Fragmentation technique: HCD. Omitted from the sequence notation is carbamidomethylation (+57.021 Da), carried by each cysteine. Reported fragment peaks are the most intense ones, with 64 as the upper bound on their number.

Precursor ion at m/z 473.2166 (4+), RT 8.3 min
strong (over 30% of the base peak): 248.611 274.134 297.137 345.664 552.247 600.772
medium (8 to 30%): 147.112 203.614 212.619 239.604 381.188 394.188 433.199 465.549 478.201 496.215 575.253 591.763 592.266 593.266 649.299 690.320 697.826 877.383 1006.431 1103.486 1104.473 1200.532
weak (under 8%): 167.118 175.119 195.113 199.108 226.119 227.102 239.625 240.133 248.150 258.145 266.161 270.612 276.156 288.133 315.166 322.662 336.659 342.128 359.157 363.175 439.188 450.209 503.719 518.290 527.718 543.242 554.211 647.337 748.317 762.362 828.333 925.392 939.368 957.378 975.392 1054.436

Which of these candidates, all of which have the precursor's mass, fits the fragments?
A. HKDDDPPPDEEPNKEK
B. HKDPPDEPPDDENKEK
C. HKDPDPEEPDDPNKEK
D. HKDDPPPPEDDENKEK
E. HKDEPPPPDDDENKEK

Choose D, HKDDPPPPEDDENKEK.

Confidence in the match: 90%
Assignments: y1 147.112; int PP-CO 167.118; int PP 195.113; int PE-CO 199.108; int PE 227.102; b4-H2O 2+ 239.604; b2-H2O 248.150; b4 2+ 248.611; y2-H2O 258.145; b2 266.161; y2 276.156; b5-H2O 2+ 288.133; b5 2+ 297.137; y5-H2O 2+ 315.166; b6-H2O 2+ 336.659; int PED 342.128; b6 2+ 345.664; int KDD 359.157; b3-H2O 363.175; b3 381.188; b7 2+ 394.188; y11 3+ 433.199; y12 3+ 465.549; b4-H2O 478.201; b4 496.215; y8 2+ 503.719; y4 518.290; y9-H2O 2+ 543.242; y9 2+ 552.247; int PPEDD 554.211; b5-H2O 575.253; y10-H2O 2+ 591.763; y10-H2O 2+ isotope 592.266; b5 593.266; y10 2+ 600.772; y5 647.337; y11 2+ 649.299; b6 690.320; y12 2+ 697.826; y6 762.362; y7 877.383; y8 1006.431; y9 1103.486; y10 1200.532